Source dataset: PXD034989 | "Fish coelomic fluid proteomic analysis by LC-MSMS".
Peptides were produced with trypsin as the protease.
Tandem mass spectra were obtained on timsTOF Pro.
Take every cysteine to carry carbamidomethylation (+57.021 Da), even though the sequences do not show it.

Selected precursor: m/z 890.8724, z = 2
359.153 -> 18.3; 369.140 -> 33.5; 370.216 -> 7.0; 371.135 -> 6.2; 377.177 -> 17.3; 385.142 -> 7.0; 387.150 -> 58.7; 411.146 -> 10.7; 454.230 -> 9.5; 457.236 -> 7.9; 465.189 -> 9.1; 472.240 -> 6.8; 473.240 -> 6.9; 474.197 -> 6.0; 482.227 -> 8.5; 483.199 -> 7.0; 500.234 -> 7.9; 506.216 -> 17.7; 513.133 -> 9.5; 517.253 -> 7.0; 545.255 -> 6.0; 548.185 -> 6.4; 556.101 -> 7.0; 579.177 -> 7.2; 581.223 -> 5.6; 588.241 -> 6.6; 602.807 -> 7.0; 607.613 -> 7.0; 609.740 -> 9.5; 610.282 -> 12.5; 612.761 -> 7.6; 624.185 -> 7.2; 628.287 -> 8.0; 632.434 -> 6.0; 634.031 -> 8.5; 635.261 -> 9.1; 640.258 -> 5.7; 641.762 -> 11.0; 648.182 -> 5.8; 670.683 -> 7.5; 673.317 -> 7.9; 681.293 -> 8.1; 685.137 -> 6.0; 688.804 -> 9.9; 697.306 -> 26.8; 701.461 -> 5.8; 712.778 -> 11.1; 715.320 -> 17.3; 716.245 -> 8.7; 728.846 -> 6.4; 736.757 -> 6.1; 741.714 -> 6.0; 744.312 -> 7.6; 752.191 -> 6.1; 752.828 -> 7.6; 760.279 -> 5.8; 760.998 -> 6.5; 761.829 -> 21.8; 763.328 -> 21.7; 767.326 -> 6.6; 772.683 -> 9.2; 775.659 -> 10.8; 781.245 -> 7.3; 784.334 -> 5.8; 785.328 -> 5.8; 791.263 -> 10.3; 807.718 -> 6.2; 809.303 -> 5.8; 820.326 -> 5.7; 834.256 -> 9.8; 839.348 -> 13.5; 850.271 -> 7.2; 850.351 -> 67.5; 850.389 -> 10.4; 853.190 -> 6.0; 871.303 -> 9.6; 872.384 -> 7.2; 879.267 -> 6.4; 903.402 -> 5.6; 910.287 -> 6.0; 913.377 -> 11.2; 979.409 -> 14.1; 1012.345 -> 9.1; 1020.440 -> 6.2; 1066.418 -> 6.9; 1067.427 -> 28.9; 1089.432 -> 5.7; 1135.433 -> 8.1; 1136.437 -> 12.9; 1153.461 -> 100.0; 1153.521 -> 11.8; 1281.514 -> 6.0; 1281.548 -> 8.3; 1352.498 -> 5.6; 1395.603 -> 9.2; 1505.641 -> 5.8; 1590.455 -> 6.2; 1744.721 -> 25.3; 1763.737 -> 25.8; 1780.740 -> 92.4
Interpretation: EEQLQSSESQEEDSR, 99%
Explained intensity: 53% | Protein match: Probable serpin E3 (LOC113108667, A0A6P6Q2A7) | Residues: 171-185 | Neutral mass: 1779.730 Da | Order not shown by the fragments: D13-R15
Identified fragments:
359.153  a3
369.140  b3-H2O
377.177  y3
387.150  b3
457.236  QLQS internal
472.240  a4
482.227  b4-H2O
483.199  b4-NH3
500.234  b4
506.216  y4
610.282  b5-H2O
628.287  b5
635.261  y5
688.804  y12-H2O++
697.306  b6-H2O
715.320  b6
752.828  y13-H2O++
761.829  y13++
763.328  y6
784.334  b7-H2O
785.328  b7-NH3
850.351  y7
913.377  b8-H2O
979.409  y8
1066.418  y9
1135.433  y10-H2O
1136.437  y10-NH3
1153.461  y10
1281.514  y11
1505.641  y13-NH3
1780.740  prec